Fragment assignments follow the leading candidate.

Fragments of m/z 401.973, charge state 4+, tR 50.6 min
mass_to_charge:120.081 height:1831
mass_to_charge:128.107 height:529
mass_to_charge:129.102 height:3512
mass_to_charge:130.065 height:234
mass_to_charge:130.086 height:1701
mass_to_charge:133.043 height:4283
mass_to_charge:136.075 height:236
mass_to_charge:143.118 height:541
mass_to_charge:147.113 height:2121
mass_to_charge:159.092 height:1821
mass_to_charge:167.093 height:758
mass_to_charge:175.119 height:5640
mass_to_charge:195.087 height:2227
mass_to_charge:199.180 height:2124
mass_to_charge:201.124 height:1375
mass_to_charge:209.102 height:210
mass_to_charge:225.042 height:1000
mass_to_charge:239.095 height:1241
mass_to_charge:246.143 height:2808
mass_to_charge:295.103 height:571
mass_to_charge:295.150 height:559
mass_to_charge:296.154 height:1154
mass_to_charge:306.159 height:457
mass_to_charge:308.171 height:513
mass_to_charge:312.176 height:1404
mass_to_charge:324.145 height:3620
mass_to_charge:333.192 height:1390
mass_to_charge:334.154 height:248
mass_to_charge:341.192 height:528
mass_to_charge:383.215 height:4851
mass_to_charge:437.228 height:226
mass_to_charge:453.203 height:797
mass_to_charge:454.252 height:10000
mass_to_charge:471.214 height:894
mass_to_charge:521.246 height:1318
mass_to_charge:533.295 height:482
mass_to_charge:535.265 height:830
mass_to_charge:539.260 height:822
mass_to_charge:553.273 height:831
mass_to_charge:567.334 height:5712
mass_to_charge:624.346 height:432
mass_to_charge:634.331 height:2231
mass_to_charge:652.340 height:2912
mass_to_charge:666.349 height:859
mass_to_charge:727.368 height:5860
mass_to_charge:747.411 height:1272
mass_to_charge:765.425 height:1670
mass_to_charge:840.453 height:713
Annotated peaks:
175.119 → y(1) +R
312.176 → y(2) +H
383.215 → y(3) +A
454.252 → y(4) +A
567.334 → y(5) +L
727.368 → y(6) +C[+57.0215]
840.453 → y(7) +L
765.425 → b(8)
295.150 → y(2)-NH3
437.228 → y(4)-NH3
652.340 → y(12)-H2O²⁺
747.411 → b(8)-H2O
199.180 → a(2)
167.093 → int GH-CO
195.087 → int GH
209.102 → int AH
308.171 → int LGH
133.043 → imm. C(cam)
Best candidate: LLGHTGSVLC[+57.0215]LAAHR
Assignment confidence: 99%
Modified residues: carbamidomethylation on C10
Elemental formula: C69H117N23O19S
Monoisotopic mass: 1603.8617 Da
Bond coverage: 7 of 14
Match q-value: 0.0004

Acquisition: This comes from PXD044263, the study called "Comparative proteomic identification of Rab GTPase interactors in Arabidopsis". Organism of origin: Arabidopsis thaliana. Proteins were cut into peptides with trypsin. The data come from Q Exactive.